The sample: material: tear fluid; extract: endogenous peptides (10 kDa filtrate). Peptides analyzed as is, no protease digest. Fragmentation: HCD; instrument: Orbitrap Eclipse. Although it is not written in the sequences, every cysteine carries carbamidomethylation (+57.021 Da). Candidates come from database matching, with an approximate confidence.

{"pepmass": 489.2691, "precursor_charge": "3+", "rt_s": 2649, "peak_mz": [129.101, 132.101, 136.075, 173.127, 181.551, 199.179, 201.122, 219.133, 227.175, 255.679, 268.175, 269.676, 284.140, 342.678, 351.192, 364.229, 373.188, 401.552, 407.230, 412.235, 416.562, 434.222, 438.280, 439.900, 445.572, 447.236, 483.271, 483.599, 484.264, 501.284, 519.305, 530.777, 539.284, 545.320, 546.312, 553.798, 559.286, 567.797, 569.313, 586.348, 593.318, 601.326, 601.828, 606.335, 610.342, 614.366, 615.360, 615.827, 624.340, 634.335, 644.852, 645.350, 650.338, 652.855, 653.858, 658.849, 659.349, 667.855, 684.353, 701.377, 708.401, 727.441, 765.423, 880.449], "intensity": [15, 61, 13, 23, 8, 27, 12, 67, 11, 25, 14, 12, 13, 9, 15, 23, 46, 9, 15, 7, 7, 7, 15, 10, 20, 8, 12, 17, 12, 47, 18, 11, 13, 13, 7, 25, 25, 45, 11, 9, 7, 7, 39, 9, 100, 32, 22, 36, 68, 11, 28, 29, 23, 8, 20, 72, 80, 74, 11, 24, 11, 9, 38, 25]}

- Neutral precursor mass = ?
  1464.785 Da = 3 × (m/z − 1.00728).

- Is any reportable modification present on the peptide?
  No, there is none to report.

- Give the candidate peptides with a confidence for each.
  #1 KRLGMDGYRGISL [99%]

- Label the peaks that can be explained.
  659.349 (b12-NH3(2+)), 667.855 (b12(2+)), 658.849 (b12-H2O(2+)), 624.340 (b11(2+)), 219.133 (y2), 132.101 (y1), 567.797 (b10(2+)), 765.423 (y7), 615.827 (b11-NH3(2+)), 559.286 (b10-NH3(2+)), 880.449 (y8), 701.377 (b6), 483.599 (p-NH3(3+)), 351.192 (b6(2+)), 438.280 (b4-NH3), 268.175 (b2-NH3), 539.284 (b9(2+)), 136.075 (imm. Y), 483.271 (p-H2O(3+)), 201.122 (y2-H2O), 684.353 (b6-NH3), 708.401 (y6), 530.777 (b9-NH3(2+)), 586.348 (b5), 342.678 (b6-NH3(2+))